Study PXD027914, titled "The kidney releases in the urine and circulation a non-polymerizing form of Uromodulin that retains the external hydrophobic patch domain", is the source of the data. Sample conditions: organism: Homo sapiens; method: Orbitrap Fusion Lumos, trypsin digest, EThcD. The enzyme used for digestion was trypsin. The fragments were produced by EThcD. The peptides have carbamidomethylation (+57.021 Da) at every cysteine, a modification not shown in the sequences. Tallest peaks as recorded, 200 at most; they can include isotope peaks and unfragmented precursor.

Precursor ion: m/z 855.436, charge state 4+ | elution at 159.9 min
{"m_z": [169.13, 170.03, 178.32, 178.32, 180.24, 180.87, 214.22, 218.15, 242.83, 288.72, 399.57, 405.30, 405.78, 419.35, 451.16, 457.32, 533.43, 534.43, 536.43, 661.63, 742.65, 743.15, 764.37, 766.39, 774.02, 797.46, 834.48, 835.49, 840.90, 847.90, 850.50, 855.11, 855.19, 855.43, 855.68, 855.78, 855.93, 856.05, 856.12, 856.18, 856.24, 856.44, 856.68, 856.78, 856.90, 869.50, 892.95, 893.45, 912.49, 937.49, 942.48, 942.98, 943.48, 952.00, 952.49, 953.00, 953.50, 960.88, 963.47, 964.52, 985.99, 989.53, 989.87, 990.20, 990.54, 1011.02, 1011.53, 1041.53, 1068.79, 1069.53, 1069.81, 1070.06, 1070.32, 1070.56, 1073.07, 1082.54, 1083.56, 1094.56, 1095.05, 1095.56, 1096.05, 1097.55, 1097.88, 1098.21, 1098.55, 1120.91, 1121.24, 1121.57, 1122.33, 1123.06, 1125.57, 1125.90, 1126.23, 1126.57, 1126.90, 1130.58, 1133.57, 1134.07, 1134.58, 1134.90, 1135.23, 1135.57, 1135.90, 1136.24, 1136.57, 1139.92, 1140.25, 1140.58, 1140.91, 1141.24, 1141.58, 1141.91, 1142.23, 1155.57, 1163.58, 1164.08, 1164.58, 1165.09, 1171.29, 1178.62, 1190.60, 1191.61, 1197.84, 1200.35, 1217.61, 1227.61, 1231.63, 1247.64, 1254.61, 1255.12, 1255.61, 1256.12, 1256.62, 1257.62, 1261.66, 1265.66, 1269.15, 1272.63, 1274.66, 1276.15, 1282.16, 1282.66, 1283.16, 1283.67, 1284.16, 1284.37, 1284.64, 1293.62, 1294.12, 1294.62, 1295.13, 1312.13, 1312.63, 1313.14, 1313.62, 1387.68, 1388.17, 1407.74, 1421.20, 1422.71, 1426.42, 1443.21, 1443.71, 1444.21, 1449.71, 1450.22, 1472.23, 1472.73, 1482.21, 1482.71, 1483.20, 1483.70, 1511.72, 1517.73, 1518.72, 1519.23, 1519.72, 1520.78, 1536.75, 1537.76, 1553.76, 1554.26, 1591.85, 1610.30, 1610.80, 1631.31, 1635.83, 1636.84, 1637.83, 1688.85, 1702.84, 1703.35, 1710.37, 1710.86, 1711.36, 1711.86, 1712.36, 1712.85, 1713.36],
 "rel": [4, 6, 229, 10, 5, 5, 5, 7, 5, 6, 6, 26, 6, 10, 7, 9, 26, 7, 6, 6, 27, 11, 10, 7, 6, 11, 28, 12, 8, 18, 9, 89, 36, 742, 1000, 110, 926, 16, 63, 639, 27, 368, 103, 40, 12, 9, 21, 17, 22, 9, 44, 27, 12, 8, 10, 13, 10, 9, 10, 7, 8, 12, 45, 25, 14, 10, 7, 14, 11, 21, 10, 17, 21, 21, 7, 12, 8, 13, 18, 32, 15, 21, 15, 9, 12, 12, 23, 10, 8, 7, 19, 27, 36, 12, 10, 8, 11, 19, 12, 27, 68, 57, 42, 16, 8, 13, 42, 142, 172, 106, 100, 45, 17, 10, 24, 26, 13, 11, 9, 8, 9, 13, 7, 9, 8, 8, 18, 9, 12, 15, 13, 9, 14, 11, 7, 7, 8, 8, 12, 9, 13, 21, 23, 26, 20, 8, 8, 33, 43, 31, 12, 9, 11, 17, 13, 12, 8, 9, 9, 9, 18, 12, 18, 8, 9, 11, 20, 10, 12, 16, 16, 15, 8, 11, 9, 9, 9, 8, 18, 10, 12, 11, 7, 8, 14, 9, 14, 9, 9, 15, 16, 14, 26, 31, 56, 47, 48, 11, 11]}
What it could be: {"IRIGNPEDENTNFGPLVSFAHMESVLGYIAK": "very high"}
Mods: none
Monoisotopic mass: 3417.7027 Da
Matched intensity: 59%
Precursor neutral mass: 3417.715 Da
Order taken from the database: I1-G4, N5-E7, N12-F13, G14-L16, F19-A20, M22-E23, S24-L26, G27-I29, A30-K31
Peak annotations:
  218.15 y_2
  457.32 c_4
  797.46 c_7
  834.48 z_8
  835.49 z_8+H
  850.50 y_8
  855.43 precursor⁴⁺
  855.68 precursor⁴⁺ 13C
  855.93 precursor⁴⁺ 13C2
  856.18 precursor⁴⁺ 13C3
  892.95 c_16²⁺
  893.45 c_16²⁺ 13C
  912.49 c_8
  942.48 c_17²⁺
  942.98 c_17²⁺ 13C
  943.48 c_17²⁺ 13C2
  952.00 z_18²⁺
  985.99 c_18²⁺
  1041.53 c_9
  1082.54 z_20²⁺
  1094.56 z_10
  1140.25 precursor³⁺
  1140.58 precursor³⁺ 13C
  1140.91 precursor³⁺ 13C2
  1141.24 precursor³⁺ 13C3
  1155.57 c_10
  1163.58 c_21²⁺
  1164.08 c_21²⁺ 13C
  1164.58 c_21²⁺ 13C2
  1165.09 c_21²⁺ 13C3
  1231.63 z_11
  1247.64 y_11
  1254.61 z_23²⁺
  1255.12 z_23²⁺ 13C
  1255.61 c_11-H
  1256.62 c_11-H 13C
  1257.62 c_11-H 13C2
  1293.62 c_23²⁺
  1294.12 c_23²⁺ 13C
  1294.62 c_23²⁺ 13C2
  1295.13 c_23²⁺ 13C3
  1312.13 z_24²⁺
  1312.63 z_24²⁺ 13C
  1313.14 z_24²⁺ 13C2
  1443.21 c_26²⁺
  1443.71 c_26²⁺ 13C
  1444.21 c_26²⁺ 13C2
  1449.71 z_13
  1482.21 z_27²⁺
  1482.71 z_27²⁺ 13C
  1517.73 c_13
  1518.72 c_13 13C
  1519.72 c_13 13C2
  1536.75 z_14
  1537.76 z_14+H
  1635.83 z_15
  1636.84 z_15+H
  1637.83 z_15+H 13C